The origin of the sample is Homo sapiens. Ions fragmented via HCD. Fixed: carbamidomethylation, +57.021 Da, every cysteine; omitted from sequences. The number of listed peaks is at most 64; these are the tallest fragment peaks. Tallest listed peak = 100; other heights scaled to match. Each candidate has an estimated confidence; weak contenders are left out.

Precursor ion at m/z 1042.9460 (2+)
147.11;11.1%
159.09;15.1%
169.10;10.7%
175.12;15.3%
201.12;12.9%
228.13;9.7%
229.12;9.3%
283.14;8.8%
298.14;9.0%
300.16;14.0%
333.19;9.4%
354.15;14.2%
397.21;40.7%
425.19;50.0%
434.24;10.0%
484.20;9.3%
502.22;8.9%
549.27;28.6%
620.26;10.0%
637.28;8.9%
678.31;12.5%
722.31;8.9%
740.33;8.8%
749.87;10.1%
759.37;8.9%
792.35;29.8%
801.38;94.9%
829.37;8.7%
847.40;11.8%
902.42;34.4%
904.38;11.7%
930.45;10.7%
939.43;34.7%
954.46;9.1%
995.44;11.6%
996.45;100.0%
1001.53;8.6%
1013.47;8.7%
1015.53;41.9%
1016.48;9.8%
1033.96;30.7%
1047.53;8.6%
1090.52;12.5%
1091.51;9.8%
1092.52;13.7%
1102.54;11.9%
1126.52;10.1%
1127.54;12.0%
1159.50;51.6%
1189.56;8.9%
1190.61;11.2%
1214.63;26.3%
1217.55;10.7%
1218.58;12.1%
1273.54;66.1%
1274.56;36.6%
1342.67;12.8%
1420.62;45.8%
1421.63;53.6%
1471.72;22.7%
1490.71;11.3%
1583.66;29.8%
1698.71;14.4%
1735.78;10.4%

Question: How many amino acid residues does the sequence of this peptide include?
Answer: 17 residues.

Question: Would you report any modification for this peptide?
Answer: No modification to report.

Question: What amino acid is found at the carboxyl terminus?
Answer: Lysine (K)

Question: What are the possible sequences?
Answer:
1) ADLSDYFNYGFNEDTWK: 99%

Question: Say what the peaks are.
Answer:
147.11: y(1)
333.19: y(2)
434.24: y(3)
549.27: y(4)
678.31: y(5)
792.35: y(6)
939.43: y(7)
996.45: y(8)
1159.50: y(9)
1273.54: y(10)
637.28: y(10)++
1420.62: y(11)
1583.66: y(12)
1698.71: y(13)
300.16: b(3)
502.22: b(5)
484.20: b(5)-H2O
201.12: int LS
229.12: int DL
425.19: int YFN
159.09: imm W
1421.63: y(11) 13C

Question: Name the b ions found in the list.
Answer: b3 and b5.

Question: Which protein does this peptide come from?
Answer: Pre-mRNA 3'-end-processing factor FIP1 (FIP1L1, Q6UN15), residues 170 to 186.

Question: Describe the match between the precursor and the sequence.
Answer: The computed m/z is 1042.9473; the error is therefore -1.2 ppm.